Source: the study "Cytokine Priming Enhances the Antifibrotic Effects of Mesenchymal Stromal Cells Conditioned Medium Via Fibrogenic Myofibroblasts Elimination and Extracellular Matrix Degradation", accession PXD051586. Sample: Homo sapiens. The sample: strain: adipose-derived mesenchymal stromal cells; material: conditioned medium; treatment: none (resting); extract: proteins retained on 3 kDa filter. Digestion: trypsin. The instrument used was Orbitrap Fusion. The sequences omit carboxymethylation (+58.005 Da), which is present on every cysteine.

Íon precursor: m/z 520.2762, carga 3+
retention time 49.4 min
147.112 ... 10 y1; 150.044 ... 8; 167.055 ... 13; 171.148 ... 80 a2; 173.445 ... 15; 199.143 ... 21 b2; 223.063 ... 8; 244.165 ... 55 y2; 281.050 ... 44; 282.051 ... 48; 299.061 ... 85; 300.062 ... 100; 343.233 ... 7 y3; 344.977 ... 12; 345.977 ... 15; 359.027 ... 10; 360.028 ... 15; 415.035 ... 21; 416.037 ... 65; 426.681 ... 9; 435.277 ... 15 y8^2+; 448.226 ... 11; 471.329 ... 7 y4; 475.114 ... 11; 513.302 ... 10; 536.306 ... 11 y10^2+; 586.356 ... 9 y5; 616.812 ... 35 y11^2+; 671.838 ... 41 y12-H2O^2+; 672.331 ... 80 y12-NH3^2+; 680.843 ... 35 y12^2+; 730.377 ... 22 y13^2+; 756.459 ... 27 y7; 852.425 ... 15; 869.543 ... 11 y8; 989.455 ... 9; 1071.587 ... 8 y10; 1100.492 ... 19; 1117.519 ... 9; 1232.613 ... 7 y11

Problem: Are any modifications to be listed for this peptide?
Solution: No, there is none to report.

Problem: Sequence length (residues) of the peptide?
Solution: The peptide has 14 residues.

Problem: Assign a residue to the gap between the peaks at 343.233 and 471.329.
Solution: The spacing of 128.096 matches lysine (K), whose residue mass is 128.095.

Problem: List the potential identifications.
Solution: VVQCSDLGLDKVPK
Match confidence: 99%
Other candidates: none

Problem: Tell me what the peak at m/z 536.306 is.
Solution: The peak at m/z 536.306 is y10^2+: the last 10 residues (SDLGLDKVPK), charge 2+.